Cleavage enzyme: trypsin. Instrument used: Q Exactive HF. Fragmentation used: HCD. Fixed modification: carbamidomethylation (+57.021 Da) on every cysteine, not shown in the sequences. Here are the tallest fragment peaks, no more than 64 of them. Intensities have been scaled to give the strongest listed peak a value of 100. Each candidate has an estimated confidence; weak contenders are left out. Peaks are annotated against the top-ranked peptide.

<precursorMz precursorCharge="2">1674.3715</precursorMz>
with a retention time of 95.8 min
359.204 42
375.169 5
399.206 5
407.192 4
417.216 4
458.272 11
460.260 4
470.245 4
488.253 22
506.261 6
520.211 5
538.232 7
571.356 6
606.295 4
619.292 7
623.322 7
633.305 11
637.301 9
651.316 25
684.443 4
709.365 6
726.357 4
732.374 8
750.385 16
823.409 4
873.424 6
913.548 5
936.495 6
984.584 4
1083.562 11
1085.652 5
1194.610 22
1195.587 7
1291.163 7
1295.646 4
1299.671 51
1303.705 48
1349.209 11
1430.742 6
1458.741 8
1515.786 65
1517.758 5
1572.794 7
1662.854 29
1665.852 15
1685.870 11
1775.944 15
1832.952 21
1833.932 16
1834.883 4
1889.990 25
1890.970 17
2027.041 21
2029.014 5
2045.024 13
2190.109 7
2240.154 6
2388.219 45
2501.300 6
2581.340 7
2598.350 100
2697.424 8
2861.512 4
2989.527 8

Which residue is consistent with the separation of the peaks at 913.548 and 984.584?
Delta = 71.036; match: alanine (A) (residue mass 71.037).

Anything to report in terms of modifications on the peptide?
No, none.

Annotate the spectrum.
mz,ion
359.204,y3 +PSR
458.272,y4 +V
571.356,y5 +L
684.443,y6 +L
913.548,y8 +TQ
984.584,y9 +A
1085.652,y10 +T
1303.705,y12 +SM
1515.786,y14 +PD
1662.854,y15 +F
1775.944,y16 +L
1889.990,y17 +N
2027.041,y18 +H
2190.109,y19 +Y
2388.219,y21 +PT
1194.610,y21++
2501.300,y22 +L
2598.350,y23 +P
1299.671,y23++
2697.424,y24 +V
1349.209,y24++
1430.742,y25++ +Y
417.216,b4
488.253,b5 +A
651.316,b6 +Y
750.385,b7 +V
1458.741,b13
1572.794,b14 +N
1685.870,b15 +L
1832.952,b16 +F
2045.024,b18 +PD
2989.527,b27
823.409,y15-NH3++
936.495,y17-H2O++
2581.340,y23-NH3
1291.163,y23-NH3++
399.206,b4-H2O
470.245,b5-H2O
633.305,b6-H2O
732.374,b7-H2O
460.260,a5
623.322,a6
1665.852,p-NH3++
407.192,internal TAAY
709.365,internal PLPTYH
726.357,internal PTYHNL

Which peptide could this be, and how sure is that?
MITAAYVPLPTYHNLFPDSMTATQLLVPSR (prob. 99%)

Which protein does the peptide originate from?
RNA-binding protein 39 (RBM39, Q14498), residues 500 to 529.